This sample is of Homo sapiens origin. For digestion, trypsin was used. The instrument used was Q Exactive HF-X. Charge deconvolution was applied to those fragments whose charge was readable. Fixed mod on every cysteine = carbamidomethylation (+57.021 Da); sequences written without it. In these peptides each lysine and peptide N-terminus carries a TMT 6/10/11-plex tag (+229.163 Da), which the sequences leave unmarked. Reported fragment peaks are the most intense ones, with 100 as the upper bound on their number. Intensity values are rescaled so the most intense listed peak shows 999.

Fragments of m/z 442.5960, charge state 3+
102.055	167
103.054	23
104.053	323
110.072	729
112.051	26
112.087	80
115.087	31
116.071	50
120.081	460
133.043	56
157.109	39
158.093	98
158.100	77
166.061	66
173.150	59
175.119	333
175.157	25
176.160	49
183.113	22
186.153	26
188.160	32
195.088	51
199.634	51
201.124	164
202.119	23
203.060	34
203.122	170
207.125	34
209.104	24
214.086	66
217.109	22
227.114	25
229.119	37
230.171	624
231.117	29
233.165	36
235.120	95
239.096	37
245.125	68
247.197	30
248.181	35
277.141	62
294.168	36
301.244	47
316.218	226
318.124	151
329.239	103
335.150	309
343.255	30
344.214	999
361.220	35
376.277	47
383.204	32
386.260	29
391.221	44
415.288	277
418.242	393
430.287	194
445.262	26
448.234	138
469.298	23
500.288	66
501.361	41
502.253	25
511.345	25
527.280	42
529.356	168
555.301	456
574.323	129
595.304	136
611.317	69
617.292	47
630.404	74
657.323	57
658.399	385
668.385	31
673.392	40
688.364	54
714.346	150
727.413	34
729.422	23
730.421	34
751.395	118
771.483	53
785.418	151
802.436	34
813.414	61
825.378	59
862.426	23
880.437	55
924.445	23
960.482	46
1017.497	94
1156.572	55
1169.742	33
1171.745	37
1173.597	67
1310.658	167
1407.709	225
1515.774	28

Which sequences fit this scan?
VTVEIHGVSR (0.99)

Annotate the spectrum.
{"immonium E": 102.055, "immonium H": 110.072, "immonium R-17": 112.087, "y1-18": 157.109, "y1-17": 158.093, "y1": 175.119, "tag ion": 230.171, "y2-17": 245.125, "a1": 301.244, "b1": 329.239, "y3": 361.220, "y4": 418.242, "b2": 430.287, "a3": 501.361, "b3-18": 511.345, "b3": 529.356, "y5": 555.301, "a4": 630.404, "b4": 658.399, "y6": 668.385, "b5": 771.483}

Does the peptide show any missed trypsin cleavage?
No site was missed.

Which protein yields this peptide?
1-phosphatidylinositol 4,5-bisphosphate phosphodiesterase delta-1 (PLCD1, P51178), residues 656 to 665.